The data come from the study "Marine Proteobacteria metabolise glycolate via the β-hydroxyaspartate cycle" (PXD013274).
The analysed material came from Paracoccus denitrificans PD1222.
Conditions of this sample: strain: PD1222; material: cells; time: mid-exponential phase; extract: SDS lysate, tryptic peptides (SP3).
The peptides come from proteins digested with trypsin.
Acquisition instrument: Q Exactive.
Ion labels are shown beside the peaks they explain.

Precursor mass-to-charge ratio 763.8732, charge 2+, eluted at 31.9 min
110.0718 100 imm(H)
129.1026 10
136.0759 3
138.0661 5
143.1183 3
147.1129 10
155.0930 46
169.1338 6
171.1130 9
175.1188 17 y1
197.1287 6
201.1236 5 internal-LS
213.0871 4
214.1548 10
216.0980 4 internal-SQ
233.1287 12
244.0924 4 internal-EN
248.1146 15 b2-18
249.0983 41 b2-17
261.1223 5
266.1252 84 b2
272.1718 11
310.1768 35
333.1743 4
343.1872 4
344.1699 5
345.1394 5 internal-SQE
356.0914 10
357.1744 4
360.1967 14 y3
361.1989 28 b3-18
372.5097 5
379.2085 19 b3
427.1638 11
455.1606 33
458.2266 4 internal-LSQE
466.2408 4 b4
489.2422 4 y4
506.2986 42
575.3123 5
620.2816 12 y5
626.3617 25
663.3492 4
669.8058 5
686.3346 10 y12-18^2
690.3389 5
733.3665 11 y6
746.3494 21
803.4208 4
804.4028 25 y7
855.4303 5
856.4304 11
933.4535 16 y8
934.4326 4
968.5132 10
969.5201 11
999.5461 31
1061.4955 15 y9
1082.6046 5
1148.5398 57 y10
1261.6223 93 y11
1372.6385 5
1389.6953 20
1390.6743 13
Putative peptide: HQLSQEALMENAR (99%)
Formula: C62H103N21O22S | Monoisotopic mass: 1525.7307 Da | Precursor error: +0.7 ppm | Matched intensity: 55% | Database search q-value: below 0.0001 | Taxon: Paracoccus denitrificans | Measured neutral mass: 1525.732 Da | Stretches of unproven order: H1-Q2, N11-A12